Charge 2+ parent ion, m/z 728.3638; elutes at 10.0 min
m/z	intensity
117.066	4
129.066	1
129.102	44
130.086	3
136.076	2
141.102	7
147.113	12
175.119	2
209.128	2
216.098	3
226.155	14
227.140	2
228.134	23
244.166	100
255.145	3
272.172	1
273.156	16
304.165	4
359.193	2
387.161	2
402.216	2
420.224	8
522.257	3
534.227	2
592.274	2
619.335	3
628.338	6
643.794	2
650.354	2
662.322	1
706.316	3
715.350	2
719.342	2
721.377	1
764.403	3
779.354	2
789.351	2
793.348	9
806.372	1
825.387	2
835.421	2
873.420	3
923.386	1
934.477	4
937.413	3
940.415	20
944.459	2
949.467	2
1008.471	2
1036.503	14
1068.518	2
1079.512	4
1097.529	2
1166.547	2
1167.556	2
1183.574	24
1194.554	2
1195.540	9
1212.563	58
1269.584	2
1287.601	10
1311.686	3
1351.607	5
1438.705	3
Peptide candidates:
#1 (cam)-SKFSNNAKYDPK	moderate
#2 SK(cam)FSNNAKYDPK	very weak
Too few site-determining ions to place the modification firmly.
Measured neutral mass: 1454.713 Da
Assignments (top candidate): a1 (117.066), y1-H2O (129.102), y1-NH3 (130.086), Y immonium (136.076), y1 (147.113), y2-H2O (226.155), y2-NH3 (227.140), y2 (244.166), b2-H2O (255.145), b2 (273.156), y3 (359.193), int. SNNA (387.161), b3-H2O (402.216), b3 (420.224), y4 (522.257), y5 (650.354), y6 (721.377), b7-NH3 (789.351), b7 (806.372), y7 (835.421), b8 (934.477), y8 (949.467), y9 (1036.503), b9-H2O (1079.512), b9 (1097.529), y10-NH3 (1166.547), y10-NH3 13C (1167.556), y10 (1183.574), b10-H2O (1194.554), b10-NH3 (1195.540), b10 (1212.563), y11 (1311.686)

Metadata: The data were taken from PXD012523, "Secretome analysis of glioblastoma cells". The material is from Homo sapiens. Experimental condition: strain: LN308 glioblastoma cell line; material: conditioned medium (secretome); medium: serum-free DMEM; extract: ethanol-precipitated proteins, tryptic digest. Peptides were generated by digestion with trypsin. Instrument | Q Exactive.